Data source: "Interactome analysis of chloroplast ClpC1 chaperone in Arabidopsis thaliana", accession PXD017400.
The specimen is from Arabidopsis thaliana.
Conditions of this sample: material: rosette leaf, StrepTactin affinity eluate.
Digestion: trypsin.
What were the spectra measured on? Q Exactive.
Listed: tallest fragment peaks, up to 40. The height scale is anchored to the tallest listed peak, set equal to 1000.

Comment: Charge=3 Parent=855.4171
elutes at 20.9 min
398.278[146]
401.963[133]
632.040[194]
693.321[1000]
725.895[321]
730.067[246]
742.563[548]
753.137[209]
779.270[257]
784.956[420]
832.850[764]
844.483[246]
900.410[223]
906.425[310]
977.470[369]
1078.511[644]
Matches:
- TQVIRM[Oxidation]VGENNEVTANVGGGSSSNK, 60%
Peak labels: 693.321 -> y8, 906.425 -> y10, 977.470 -> y11, 1078.511 -> y12, 844.483 -> b7